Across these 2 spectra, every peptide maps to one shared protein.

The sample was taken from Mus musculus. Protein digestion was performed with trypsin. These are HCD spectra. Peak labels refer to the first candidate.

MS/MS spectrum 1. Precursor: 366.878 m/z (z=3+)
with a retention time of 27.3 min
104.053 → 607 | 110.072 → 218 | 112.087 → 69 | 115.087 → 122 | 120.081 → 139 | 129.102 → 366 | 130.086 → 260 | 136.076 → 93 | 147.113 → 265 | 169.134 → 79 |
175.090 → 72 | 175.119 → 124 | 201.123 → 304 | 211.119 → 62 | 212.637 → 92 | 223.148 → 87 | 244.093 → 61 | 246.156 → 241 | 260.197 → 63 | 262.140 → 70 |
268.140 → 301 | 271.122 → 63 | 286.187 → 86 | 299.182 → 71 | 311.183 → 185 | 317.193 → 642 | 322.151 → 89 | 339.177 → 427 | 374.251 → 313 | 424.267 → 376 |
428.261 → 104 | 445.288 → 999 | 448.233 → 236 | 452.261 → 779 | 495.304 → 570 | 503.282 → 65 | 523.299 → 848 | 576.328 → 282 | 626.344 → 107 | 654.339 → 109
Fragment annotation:
- 147.113: y1
- 374.251: y3
- 445.288: y4
- 223.148: y4++
- 576.328: y5
- 268.140: b2
- 339.177: b3
- 452.261: b4
- 523.299: b5
- 654.339: b6
- 129.102: y1-H2O
- 130.086: y1-NH3
- 286.187: y2-NH3
- 428.261: y4-NH3
- 322.151: b3-NH3
- 311.183: a3
- 424.267: a4
- 495.304: a5
- 626.344: a6
- 299.182: internal AAR
- 104.053: imm. M
- 112.087: imm. R-NH3
What it could be:
1. [Gln->pyro-Glu]-QRALAMAARK: 99%

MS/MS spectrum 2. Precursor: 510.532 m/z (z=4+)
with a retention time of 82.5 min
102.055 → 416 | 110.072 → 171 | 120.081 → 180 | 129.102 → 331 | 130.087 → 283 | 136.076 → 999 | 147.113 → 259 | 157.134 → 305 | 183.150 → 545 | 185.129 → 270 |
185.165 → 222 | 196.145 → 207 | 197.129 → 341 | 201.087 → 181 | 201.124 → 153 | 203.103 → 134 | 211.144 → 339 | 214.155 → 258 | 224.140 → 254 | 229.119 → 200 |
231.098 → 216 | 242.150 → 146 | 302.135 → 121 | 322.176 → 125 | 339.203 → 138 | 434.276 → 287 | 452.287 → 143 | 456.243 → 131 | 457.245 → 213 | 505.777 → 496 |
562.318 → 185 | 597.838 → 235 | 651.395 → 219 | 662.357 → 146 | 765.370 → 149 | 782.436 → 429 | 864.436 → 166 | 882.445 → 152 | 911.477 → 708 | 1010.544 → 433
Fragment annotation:
- 147.113: y1
- 651.395: y5
- 782.436: y6
- 911.477: y7
- 456.243: y7++
- 1010.544: y8
- 505.777: y8++
- 562.318: y9++
- 597.838: y10++
- 662.357: y11++
- 242.150: b2
- 339.203: b3
- 452.287: b4
- 129.102: y1-H2O
- 130.087: y1-NH3
- 224.140: b2-H2O
- 322.176: b3-NH3
- 434.276: b4-H2O
- 214.155: a2
- 157.134: internal AI-CO
- 183.150: internal LP-CO
- 185.129: internal AI
- 201.087: internal EA
- 201.124: internal VE-CO
- 203.103: internal TE-CO
- 211.144: internal LP
- 229.119: internal VE
- 231.098: internal TE
- 302.135: internal TEA
- 102.055: imm. E
- 136.076: imm. Y
What it could be:
1. QLPIYTEAIVEMYRGKK: 99%

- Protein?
  Myosin-14 (Myh14, Q6URW6).